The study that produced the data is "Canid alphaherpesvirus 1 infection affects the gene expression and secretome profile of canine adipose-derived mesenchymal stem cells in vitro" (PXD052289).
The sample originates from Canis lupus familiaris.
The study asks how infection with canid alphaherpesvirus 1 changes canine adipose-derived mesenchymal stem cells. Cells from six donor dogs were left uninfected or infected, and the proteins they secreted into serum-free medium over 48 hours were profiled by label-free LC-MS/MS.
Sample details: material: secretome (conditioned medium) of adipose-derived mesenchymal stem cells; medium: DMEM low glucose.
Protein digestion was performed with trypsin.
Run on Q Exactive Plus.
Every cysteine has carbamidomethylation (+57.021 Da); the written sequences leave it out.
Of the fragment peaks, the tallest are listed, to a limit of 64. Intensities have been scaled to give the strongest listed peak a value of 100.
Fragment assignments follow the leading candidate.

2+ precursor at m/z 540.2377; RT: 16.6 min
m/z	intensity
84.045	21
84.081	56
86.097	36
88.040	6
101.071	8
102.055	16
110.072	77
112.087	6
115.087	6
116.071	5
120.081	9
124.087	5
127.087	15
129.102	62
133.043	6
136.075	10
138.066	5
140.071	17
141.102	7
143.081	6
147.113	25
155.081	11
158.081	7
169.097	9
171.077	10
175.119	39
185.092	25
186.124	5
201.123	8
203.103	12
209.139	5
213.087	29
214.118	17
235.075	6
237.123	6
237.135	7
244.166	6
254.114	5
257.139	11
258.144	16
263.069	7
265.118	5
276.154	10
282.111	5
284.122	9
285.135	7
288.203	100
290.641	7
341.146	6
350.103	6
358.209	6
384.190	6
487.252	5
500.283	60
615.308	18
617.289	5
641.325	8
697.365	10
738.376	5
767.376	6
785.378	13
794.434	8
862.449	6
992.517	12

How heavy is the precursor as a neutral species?
Taking the proton mass 1.00728 off the m/z and then multiplying by 2 gives 1078.461 Da.

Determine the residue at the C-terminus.
Arginine, written R.

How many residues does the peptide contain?
Peptide length = 9 residues.

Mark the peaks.
175.119 -> y1 +R, 288.203 -> y2 +L, 500.283 -> y4 +PD, 615.308 -> y5 +D, 785.378 -> y7-64, 213.087 -> b2-18, 102.055 -> a1, 203.103 -> a2, 350.103 -> int SM(ox)D, 84.045 -> E-18 immonium, 86.097 -> L/I immonium, 88.040 -> D immonium, 112.087 -> R-17 immonium

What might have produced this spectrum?
ETSM(ox)DPDLR
Assignment confidence: 98%
Other possibilities: -

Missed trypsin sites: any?
Missed sites: 0.

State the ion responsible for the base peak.
m/z 288.203 corresponds to y2, i.e. the last 2 residues (LR), charge 1+.

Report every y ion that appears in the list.
y1, y2, y4 and y5.